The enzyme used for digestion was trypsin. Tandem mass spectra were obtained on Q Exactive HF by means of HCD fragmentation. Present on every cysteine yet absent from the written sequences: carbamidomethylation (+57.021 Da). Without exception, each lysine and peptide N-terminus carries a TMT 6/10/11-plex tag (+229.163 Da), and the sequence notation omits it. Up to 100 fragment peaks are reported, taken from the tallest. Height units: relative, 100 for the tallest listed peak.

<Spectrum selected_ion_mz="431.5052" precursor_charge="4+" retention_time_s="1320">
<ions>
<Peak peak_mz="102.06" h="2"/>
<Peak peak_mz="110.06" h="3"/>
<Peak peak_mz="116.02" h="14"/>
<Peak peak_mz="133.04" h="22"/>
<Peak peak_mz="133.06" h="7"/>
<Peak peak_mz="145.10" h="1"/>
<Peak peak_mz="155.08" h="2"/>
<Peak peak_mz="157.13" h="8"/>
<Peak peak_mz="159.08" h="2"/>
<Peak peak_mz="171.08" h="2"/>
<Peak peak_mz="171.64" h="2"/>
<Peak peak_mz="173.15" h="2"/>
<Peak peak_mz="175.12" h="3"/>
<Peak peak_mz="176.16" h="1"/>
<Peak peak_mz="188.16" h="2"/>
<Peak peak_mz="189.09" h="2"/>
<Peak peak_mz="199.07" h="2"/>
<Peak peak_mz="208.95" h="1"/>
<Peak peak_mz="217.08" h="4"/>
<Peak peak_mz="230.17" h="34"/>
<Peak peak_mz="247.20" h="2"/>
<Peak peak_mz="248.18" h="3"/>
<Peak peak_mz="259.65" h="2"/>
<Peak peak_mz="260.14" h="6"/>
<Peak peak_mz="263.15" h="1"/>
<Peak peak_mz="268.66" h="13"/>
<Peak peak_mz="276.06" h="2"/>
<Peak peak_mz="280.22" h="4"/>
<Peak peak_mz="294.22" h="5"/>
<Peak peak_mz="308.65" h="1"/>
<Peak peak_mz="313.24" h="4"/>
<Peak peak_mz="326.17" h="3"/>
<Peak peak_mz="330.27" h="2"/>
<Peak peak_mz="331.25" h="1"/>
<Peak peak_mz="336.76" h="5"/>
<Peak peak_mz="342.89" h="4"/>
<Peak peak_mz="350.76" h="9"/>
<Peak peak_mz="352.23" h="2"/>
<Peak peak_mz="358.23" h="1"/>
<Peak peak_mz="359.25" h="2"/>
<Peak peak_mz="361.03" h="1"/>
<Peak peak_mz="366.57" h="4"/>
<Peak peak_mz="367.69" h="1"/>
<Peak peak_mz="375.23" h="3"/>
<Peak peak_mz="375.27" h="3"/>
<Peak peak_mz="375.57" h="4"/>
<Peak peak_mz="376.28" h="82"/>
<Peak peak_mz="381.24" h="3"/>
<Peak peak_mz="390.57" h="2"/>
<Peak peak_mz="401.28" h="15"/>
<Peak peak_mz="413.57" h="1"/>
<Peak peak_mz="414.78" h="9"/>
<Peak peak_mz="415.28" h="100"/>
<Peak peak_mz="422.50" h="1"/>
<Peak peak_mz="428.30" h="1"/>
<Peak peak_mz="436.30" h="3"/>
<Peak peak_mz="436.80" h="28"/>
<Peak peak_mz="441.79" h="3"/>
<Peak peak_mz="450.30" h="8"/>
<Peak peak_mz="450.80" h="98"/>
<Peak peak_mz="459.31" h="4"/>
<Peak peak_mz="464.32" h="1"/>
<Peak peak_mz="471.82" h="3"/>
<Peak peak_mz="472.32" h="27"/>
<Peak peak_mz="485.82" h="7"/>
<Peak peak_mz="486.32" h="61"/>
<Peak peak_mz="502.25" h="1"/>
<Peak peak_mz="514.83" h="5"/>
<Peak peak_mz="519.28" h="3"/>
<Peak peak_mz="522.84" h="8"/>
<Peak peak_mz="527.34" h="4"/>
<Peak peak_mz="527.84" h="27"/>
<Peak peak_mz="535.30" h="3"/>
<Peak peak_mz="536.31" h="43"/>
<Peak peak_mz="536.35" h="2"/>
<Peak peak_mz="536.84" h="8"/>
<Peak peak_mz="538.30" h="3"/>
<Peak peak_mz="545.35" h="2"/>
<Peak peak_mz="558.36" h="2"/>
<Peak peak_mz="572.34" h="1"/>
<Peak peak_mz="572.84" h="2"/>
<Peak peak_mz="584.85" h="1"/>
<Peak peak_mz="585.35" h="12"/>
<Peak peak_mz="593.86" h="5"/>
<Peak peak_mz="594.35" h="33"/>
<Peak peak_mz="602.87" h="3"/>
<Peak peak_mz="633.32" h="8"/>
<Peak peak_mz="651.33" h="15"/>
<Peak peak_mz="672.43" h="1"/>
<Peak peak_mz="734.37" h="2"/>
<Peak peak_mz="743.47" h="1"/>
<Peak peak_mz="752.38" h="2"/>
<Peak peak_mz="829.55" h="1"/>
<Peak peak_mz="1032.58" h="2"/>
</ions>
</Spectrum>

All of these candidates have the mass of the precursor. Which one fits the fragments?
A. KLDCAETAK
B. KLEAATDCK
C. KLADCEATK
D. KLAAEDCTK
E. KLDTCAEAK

Answer: B
Series b and y, matched ions: 3 for A, 14 for B, 3 for C, 5 for D and 3 for E.

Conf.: 99%
What each peak is: 102.06 -> imm(E); 133.04 -> imm(C(cam)); 189.09 -> int TD-CO; 199.07 -> int TD-H2O; 217.08 -> int TD; 230.17 -> intact tag; 260.14 -> y2-NH3++; 268.66 -> y2++; 276.06 -> int DC; 294.22 -> b1++; 326.17 -> y3++; 350.76 -> b2++; 359.25 -> y1-NH3; 367.69 -> y4-H2O++; 376.28 -> y1; 415.28 -> b3++; 441.79 -> b4-H2O++; 450.80 -> b4++; 486.32 -> b5++; 519.28 -> y2-NH3; 527.84 -> b6-H2O++; 536.31 -> y2; 536.84 -> b6++; 585.35 -> b7-H2O++; 594.35 -> b7++; 633.32 -> y3-H2O; 651.33 -> y3; 734.37 -> y4-H2O; 752.38 -> y4; 829.55 -> b3